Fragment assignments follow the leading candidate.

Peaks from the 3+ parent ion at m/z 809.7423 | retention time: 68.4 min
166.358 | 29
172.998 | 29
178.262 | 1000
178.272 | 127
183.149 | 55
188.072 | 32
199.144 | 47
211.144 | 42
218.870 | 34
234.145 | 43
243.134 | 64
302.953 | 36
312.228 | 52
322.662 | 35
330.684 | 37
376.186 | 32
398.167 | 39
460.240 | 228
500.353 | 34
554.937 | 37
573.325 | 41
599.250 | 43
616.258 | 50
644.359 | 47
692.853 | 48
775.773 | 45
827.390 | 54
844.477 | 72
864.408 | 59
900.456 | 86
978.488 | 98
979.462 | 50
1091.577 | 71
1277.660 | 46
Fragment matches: 234.145: y2+ +SK | 460.240: y4+ +PE | 573.325: y5+ +L | 644.359: y6+ +A | 844.477: y8+ +SL | 616.258: b7+ | 398.167: b5-H2O+
Top candidate: EGATGAEPLPLETSTESLALPESK [90%]
Elemental formula: C104H171N25O41
Calculated mass: 2426.2064 Da
Precursor mass error: -0.6 ppm
Explained intensity: 18%
Backbone bonds with an ion: 6 of 23
Protein: Ankyrin 2 (ANK2, A0A2I3MZ30)
Neutral mass: 2426.205 Da
Order not fixed by the main ion series: E1-E7, P8-E16, S17-L18, P21-E22, S23-K24

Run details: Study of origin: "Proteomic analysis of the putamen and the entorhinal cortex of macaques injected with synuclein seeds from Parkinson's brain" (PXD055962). Sample details: organism: Papio (baboon). For digestion, trypsin was used. Peptides were fragmented with HCD and the spectra were recorded on Orbitrap Fusion Lumos.